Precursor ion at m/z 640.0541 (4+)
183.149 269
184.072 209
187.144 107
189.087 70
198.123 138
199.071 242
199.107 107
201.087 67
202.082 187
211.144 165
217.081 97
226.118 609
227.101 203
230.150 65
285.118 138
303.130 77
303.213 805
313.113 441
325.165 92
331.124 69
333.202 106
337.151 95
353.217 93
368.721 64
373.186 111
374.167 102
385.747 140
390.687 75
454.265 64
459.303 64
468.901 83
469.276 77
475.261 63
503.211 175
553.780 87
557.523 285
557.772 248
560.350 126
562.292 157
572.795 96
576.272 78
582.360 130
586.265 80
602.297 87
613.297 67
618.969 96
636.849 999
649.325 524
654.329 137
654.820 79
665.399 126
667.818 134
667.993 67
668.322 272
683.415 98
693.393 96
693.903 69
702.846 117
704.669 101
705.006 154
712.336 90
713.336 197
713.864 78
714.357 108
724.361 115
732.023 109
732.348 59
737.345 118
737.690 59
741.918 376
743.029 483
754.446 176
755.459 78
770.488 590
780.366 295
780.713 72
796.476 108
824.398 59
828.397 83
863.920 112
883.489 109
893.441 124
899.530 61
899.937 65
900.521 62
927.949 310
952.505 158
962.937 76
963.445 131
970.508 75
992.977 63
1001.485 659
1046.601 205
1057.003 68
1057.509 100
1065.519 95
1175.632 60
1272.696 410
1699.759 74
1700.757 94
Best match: GGSEPQFGAANDRVFMLMSSGDKR
Conf.: 0.99
Mods: none | Calculated mass: 2556.1849 Da | Backbone bonds with an ion: 14 of 23 | Protein match: TolB protein (CCNA_00115, A0A0H3C2S9) | Residues: 518-541 | Taxon: Caulobacter vibrioides | Observed mass: 2556.187 Da
Fragment annotation: {"184.072": "b3-H2O", "202.082": "b3", "303.130": "a4", "303.213": "y2", "313.113": "b4-H2O", "325.165": "y6 2+", "331.124": "b4", "373.186": "int PQF", "390.687": "y7 2+", "475.261": "y4", "562.292": "y5", "618.969": "y17 3+", "649.325": "y6", "667.993": "y18 3+", "713.864": "y12 2+", "743.029": "y20 3+", "780.366": "y7", "828.397": "y14 2+", "863.920": "y15 2+", "893.441": "y8", "927.949": "y17 2+", "992.977": "y18-NH3 2+", "1001.485": "y18 2+", "1057.003": "y19-NH3 2+", "1057.509": "y19-NH3 2+ 13C", "1065.519": "y19 2+"}
Further peaks fit a co-eluting peptide: KTPAALTAESTPLPEFEPLTGVRK, charge 4, m/z 639.10; its peaks: b2 230.150, y4 459.303, b5 469.276, y5 560.350, b6 582.360, b8 754.446, y7 770.488, b9 883.489, y8 899.530, y9 1046.601, y10 1175.632, y11 1272.696

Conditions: This sample is of Caulobacter vibrioides NA1000 origin. Conditions of this sample: strain: NA1000; material: cells; genotype: wild type; time: exponential phase; medium: PYE; extract: SCX fraction, IMAC phosphopeptide enrichment. Digested with trypsin. Run on Q Exactive, fragmented with HCD.